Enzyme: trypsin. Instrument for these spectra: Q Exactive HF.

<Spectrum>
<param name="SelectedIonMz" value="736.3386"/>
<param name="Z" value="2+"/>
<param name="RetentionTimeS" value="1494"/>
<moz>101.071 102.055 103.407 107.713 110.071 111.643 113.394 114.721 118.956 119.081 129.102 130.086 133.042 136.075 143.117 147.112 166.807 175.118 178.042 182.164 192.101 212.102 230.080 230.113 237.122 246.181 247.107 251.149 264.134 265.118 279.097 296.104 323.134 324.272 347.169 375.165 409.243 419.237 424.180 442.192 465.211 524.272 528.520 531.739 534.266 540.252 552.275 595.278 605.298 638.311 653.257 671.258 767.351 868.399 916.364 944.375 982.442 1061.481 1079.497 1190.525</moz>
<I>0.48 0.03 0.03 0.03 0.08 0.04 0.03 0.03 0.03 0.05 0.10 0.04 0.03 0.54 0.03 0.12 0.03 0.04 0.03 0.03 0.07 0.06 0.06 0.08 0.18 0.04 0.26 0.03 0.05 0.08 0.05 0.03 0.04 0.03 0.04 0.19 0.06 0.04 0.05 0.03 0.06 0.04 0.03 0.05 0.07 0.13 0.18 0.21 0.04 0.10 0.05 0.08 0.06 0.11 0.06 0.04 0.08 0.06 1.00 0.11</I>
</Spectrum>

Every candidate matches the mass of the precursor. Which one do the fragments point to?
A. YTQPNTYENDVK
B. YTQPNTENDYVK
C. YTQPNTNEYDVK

B, YTQPNTENDYVK. Ion types: b and y; matched: 8 for A, 11 for B and 9 for C.

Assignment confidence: 99%
Peak annotations: immonium Q = 101.071; immonium E = 102.055; y1-H2O = 129.102; y1-NH3 = 130.086; immonium Y = 136.075; y1 = 147.112; internal PN = 212.102; internal TQ = 230.113; a2 = 237.122; y2 = 246.181; b2-H2O = 247.107; b2 = 265.118; internal DY = 279.097; b3-H2O = 375.165; y3 = 409.243; internal PNTE = 442.192; y4 = 524.272; y9-NH3²⁺ = 531.739; y9²⁺ = 540.252; y10-H2O²⁺ = 595.278; y5 = 638.311; internal PNTEND = 671.258; y6 = 767.351; y7 = 868.399; y8 = 982.442; y9-H2O = 1061.481; y9 = 1079.497; y10-NH3 = 1190.525